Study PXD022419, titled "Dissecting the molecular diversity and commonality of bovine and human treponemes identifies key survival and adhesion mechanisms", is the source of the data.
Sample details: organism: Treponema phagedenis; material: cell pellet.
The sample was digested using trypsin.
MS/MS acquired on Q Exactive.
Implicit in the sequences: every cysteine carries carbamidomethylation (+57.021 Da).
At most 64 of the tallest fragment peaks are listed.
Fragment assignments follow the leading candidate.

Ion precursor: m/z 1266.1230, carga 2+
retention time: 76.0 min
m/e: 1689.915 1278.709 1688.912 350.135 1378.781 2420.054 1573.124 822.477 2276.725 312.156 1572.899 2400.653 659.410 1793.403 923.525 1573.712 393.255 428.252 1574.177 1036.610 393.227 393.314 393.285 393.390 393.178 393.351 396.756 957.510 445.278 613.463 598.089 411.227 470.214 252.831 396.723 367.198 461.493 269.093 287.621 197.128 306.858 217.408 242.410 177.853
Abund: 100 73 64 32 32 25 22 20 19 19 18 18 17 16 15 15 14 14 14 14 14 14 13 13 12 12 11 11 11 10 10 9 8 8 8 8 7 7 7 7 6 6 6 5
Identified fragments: y4 = 445.28 | y6 = 659.41 | y7 = 822.48 | y8 = 923.53 | y9 = 1036.61 | y12 = 1278.71 | y16 = 1688.91 | b3 = 350.14 | y4-NH3 = 428.25 | int(PVD) = 312.16 | int(PVDV) = 411.23 | y16 M+1 = 1689.92
Interpretation: GEYFSDGSPVDVGNALTYTIQGLK
Confidence in the match: highly likely, 90%
Molecular formula: C113H171N27O39; Precursor error: +3.4 ppm; Explained intensity: 49%; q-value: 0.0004; Measured neutral mass: 2530.231 Da; Residues the ladder does not order: G1-Y3, F4-S8, P9-V12, G13-A15, T19-I20, Q21-K24